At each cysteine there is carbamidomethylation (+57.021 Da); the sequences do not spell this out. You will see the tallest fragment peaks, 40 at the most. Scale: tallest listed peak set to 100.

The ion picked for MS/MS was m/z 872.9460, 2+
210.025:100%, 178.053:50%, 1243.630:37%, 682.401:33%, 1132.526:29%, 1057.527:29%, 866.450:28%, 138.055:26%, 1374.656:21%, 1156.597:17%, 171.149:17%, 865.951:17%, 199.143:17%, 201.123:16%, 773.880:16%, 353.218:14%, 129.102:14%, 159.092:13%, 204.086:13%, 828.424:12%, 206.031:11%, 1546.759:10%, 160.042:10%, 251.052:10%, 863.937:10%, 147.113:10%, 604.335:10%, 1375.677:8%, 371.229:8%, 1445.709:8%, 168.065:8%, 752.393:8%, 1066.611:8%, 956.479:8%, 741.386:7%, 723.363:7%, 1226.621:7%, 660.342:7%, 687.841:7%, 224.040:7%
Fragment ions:
  147.11 y1 +K
  604.34 y6
  741.39 y7 +H
  828.42 y8 +S
  956.48 y9 +Q
  1057.53 y10 +T
  1156.60 y11 +V
  1243.63 y12 +S
  1374.66 y13 +M
  687.84 y13^2+
  1445.71 y14 +A
  723.36 y14^2+
  1546.76 y15 +T
  773.88 y15^2+
  199.14 b2 +VV
  371.23 b4 +TA
  129.10 y1-H2O
  1226.62 y12-NH3
  353.22 b4-H2O
  171.15 a2
  863.94 p-H2O^2+
Potential peptides:
* VVTAMSVTQSHSGIAEK [secure]
PTMs: none; Monoisotopic mass: 1743.8825 Da; Precursor mass error: -2.9 ppm; Intensity explained: 42%; Backbone bonds with an ion: 11 of 16; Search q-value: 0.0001; Protein's organism: Mus musculus; Neutral mass: 1743.877 Da; Residues the ladder does not order: S12-E16

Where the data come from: This sample is of Mus musculus origin. The sample: material: embryonic stem cells; genotype: Usp7 knockout; treatment: anti-USP7 immunoprecipitation; extract: USP7 immunoprecipitate. Protease for the digest: trypsin. The experiment used Q Exactive Plus as its mass spectrometer.